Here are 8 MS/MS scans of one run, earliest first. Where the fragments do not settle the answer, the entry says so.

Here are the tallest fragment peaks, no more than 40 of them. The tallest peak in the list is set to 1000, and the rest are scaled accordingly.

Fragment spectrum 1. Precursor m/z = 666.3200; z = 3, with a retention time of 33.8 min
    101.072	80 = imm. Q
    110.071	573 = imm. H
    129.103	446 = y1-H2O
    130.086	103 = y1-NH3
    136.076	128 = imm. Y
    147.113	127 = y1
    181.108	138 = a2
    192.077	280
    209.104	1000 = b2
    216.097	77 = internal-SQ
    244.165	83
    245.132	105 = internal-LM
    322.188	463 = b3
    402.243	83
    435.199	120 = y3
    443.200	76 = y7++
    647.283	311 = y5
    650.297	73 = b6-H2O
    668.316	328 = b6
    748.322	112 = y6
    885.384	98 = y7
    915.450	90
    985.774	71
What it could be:
#1 AHLMSQPLAYHTPDC(+71.04)NK - moderate

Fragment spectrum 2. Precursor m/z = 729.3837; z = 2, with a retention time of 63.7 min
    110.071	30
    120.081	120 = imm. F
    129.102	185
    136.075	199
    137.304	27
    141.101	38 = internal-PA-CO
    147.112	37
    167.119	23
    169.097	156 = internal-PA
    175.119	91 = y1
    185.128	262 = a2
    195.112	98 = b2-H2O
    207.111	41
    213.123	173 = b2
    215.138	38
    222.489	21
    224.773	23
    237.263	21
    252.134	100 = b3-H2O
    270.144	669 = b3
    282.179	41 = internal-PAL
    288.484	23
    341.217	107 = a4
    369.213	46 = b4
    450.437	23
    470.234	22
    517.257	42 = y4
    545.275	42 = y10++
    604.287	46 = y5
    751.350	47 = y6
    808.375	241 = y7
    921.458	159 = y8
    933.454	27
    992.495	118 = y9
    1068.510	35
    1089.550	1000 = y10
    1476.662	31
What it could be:
#1 (+42.01)-AVGVPALGFSPMNR - high
Modifications: acetylation on the N-terminus
Matched intensity: 82%
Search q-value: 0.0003
From protein: Aminoacylase-1 (ACY1, Q03154)

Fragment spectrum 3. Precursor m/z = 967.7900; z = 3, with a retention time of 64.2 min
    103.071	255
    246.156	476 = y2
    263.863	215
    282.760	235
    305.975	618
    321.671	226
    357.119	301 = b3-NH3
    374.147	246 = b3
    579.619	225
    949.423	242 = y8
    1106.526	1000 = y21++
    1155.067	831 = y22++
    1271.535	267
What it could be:
#1 QMNMSPPPGNAGPVIMSIEEKMEADAR at M+1 - low

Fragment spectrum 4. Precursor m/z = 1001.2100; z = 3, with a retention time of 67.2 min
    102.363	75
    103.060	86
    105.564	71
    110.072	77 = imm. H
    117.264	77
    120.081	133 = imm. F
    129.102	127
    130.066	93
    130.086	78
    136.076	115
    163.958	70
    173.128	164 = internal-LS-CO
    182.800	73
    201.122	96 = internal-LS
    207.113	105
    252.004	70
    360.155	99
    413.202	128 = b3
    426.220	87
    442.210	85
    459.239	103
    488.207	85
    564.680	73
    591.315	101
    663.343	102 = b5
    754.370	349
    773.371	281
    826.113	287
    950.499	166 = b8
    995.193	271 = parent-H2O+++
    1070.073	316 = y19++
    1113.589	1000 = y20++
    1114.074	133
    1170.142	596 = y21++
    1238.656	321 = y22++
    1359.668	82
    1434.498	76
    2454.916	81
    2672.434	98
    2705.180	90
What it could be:
#1 (+42.01)-LQELHLSSNGLESLSPEFLRPVPQLR - low

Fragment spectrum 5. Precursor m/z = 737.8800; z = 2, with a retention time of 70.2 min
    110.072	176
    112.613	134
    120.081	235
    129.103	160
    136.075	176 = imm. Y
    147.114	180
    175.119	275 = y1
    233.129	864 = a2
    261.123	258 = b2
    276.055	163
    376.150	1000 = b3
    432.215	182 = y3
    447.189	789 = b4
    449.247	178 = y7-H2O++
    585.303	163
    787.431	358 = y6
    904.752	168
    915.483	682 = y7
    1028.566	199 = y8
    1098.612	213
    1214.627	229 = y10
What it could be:
#1 (+26.02)-YADALQEIIQER - high
Modifications: an acetaldehyde adduct on the N-terminus
Matched intensity: 77%
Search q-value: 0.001
From protein: Sulfide:quinone oxidoreductase, mitochondrial (SQOR, Q9Y6N5)

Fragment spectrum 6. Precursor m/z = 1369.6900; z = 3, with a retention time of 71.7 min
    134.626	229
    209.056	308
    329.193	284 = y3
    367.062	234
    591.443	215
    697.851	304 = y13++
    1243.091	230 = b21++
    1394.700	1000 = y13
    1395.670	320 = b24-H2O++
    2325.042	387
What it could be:
#1 QHEDFVWLHDTLIETTDYAGLIIPPAPTKPDFDGPR at M+2 - low

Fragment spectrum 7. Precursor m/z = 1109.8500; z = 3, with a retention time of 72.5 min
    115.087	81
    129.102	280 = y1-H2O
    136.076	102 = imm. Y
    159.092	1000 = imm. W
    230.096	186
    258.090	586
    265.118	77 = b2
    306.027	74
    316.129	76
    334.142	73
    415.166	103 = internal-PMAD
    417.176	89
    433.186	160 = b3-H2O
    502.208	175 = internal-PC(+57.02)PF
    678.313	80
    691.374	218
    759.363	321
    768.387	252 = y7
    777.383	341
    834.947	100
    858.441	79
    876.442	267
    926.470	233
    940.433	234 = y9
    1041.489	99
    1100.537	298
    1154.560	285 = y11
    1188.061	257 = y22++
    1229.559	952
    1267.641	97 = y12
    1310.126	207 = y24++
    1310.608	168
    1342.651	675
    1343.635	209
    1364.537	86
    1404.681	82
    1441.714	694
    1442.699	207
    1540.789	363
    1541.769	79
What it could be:
#1 YTWPC(+57.02)PFPMADSSPWVHITLGDGSTFQTK at M+1 - high
Modifications: carbamidomethylation on C5
Matched intensity: 32%
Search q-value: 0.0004
From protein: Ubiquinone biosynthesis monooxygenase COQ6, mitochondrial (COQ6, Q9Y2Z9)

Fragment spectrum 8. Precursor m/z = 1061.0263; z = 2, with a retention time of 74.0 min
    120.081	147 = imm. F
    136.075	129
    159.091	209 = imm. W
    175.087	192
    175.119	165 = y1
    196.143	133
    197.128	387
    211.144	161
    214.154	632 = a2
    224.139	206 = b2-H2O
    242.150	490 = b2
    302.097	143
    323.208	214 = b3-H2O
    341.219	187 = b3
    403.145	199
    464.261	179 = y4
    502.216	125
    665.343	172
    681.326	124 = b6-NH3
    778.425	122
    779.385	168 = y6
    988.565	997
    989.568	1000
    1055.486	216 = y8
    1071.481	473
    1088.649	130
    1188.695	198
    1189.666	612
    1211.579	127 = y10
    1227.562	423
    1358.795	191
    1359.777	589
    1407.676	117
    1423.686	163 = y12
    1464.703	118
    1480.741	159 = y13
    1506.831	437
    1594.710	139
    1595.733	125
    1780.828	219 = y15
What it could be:
#1 QIVWNGP(+15.99)VGVFEWEAFAR - very low
#2 QIVWNGPVGVFEW(+15.99)EAFAR - very low
The doubt is over which residue is modified.

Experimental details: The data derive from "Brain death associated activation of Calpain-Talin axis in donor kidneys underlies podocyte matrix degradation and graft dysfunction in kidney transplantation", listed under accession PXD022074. Species: Homo sapiens. Sample conditions: run type: fraction series; material: kidney cortex biopsy, pooled; fraction: gel slice 14. Digestion enzyme: trypsin. Acquisition was done on Q Exactive HF.